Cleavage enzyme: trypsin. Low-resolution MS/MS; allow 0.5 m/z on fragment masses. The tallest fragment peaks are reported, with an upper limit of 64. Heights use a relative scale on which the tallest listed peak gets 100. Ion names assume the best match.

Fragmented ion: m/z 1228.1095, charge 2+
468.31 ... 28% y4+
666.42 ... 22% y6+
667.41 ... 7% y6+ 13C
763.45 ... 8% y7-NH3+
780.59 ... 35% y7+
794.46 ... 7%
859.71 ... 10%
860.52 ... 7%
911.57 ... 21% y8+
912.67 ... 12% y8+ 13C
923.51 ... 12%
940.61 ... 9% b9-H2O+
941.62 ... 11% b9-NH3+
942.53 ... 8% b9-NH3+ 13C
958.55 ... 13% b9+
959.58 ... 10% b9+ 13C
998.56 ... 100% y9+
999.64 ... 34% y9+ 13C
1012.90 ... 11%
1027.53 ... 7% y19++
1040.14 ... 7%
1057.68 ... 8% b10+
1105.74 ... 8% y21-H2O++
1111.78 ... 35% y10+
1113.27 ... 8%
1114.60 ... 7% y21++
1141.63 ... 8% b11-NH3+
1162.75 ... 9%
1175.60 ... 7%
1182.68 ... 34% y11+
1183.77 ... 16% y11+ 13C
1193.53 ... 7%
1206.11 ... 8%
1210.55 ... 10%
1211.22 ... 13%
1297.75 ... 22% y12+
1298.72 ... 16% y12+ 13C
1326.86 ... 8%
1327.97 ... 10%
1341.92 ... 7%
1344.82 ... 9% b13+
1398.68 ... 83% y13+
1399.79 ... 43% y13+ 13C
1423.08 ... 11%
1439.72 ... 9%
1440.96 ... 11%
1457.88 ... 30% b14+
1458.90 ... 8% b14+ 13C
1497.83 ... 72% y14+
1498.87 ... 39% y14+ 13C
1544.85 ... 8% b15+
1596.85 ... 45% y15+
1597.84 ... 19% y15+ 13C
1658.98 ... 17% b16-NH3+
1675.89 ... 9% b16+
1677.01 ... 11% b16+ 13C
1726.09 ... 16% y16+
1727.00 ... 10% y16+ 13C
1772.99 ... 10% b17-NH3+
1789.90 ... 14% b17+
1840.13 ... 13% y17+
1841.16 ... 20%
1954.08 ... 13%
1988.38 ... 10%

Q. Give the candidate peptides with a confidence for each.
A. {"VQSSTLNEVVTDAISMNPTPTDK[Label:13C(6)15N(2)]": "secure, 99%"}

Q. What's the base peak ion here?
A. That peak, m/z 998.56, is y9+: the last 9 residues (SMNPTPTDK), charge 1+.

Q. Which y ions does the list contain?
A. y4, y6, y7, y8, y9, y10, y11, y12, y13, y14, y15, y16, y17, y19 and y21.

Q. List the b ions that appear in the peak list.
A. b9, b10, b13, b14, b15, b16 and b17.

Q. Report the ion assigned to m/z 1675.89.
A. The peak at m/z 1675.89 is b16+: the first 16 residues (VQSSTLNEVVTDAISM), charge 1+.